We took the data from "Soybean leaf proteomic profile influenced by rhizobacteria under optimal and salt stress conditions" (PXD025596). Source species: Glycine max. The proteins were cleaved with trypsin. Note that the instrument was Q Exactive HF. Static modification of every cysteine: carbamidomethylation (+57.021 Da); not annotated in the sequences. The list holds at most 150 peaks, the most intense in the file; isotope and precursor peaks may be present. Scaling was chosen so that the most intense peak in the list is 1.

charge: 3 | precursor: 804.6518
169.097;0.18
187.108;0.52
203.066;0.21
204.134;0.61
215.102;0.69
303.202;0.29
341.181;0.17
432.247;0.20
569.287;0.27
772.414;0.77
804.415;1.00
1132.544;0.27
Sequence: VDSDESDCNEEECAPDKEVGK 90%
Formula: C93H146N26O45S2; Monoisotopic mass: 2410.9377 Da; Precursor mass error: -1.7 ppm; Cleavages seen: 6 of 20; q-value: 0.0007; Protein's organism: Glycine max; Observed mass: 2410.934 Da; Residues the ladder does not order: V1-D2, S3-E11, E12-A14, P15-K17, G20-K21
Fragment annotation:
mz,ion
204.134,y_2
303.202,y_3
432.247,y_4
772.414,y_7
1132.544,y_10
215.102,b_2
187.108,a_2
169.097,internal-AP
203.066,internal-DS
341.181,internal-PDK